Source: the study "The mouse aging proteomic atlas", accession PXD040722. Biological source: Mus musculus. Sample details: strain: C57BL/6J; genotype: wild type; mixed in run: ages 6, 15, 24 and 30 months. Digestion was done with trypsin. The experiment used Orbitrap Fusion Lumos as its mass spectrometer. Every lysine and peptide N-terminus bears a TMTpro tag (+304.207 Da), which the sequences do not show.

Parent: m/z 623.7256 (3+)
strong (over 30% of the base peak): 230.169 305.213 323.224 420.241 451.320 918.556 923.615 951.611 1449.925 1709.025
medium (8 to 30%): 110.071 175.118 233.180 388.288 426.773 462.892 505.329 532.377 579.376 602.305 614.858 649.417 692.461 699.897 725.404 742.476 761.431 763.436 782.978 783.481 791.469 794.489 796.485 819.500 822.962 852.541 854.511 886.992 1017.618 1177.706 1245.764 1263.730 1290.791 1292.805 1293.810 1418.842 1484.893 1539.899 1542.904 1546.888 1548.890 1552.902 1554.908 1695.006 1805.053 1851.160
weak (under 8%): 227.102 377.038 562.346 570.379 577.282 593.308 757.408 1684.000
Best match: N[Deamidated]KVPELQK
Confidence in the match: firm, 99%
Theoretical neutral mass: 1868.1553 Da | Mass error: -0.2 ppm | Explained intensity: 47% | Precursor neutral mass: 1868.155 Da
Ion assignments:
m/z 227.102: PE internal
m/z 305.213: intact tag
m/z 420.241: b1
m/z 426.773: b2++
m/z 451.320: y1
m/z 532.377: KV internal
m/z 562.346: y2-NH3
m/z 579.376: y2
m/z 692.461: y3
m/z 852.541: b2
m/z 918.556: y5
m/z 923.615: a3
m/z 951.611: b3
m/z 1017.618: y6
m/z 1177.706: b5
m/z 1290.791: b6
m/z 1418.842: b7
m/z 1449.925: y7